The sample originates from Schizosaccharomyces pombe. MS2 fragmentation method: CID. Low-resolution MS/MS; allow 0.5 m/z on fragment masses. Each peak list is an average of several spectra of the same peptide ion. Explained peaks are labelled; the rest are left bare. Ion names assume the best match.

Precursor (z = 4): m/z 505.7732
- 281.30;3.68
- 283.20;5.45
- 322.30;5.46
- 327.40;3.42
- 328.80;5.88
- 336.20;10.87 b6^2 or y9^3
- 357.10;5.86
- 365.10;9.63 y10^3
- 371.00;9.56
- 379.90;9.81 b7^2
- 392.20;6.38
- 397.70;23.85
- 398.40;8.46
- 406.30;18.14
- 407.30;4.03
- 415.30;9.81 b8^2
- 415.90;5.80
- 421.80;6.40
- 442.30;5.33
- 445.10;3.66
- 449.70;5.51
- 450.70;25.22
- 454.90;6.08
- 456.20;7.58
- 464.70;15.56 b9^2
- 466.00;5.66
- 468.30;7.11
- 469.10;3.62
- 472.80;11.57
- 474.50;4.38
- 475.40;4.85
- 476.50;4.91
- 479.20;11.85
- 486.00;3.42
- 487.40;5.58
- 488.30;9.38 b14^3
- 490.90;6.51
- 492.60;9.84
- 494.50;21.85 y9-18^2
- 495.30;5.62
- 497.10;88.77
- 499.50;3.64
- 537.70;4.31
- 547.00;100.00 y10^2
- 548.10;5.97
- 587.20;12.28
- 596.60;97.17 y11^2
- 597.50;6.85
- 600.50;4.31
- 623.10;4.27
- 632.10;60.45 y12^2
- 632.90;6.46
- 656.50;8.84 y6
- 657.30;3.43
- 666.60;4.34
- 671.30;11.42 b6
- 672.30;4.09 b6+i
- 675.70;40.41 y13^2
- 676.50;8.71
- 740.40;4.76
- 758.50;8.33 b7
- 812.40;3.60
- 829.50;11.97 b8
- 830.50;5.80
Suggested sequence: DKLENASAVSPDHPVVITK - 99%
Modified residues: none
Chemical formula: C88H146N24O30
Theoretical neutral mass: 2019.0637 Da
Intensity explained: 51%
Cleavages seen: 6 of 18
Protein: Carbamoyl phosphate synthase arginine-specific large chain, mitochondrial (arg4, O94313)
Residues the ladder does not order: D1-A6, S10-H13, V15-K19